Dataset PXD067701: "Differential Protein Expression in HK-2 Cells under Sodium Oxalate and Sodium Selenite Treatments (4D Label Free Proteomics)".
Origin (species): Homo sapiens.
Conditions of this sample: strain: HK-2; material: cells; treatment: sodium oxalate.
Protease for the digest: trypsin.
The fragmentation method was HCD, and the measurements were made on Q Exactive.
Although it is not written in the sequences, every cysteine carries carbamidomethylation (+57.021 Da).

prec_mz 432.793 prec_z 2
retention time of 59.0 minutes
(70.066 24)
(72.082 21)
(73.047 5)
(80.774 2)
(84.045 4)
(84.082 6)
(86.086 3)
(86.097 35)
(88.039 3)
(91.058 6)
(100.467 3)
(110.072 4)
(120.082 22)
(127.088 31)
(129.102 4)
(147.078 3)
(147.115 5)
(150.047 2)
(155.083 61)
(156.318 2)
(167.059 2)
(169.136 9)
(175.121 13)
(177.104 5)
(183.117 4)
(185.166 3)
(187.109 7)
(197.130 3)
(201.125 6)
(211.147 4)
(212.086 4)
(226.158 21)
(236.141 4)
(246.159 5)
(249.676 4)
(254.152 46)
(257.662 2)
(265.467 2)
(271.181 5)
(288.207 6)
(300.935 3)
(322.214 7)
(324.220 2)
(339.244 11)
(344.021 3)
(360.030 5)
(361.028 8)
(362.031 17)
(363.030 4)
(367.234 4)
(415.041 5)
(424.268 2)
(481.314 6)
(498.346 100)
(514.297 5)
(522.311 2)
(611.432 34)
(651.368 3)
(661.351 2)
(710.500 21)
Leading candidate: LPVGPLLR
Certainty: 40%
Other candidates: none in contention
Neutral mass: 863.571 Da
Peak labels: {"70.066": "imm P", "72.082": "imm V", "86.097": "imm L/I", "175.121": "y1+", "211.147": "b2+", "249.676": "y4++", "254.152": "int(PVG)", "271.181": "y2-NH3+", "288.207": "y2+", "339.244": "a4+", "367.234": "b4+", "481.314": "y4-NH3+", "498.346": "y4+"}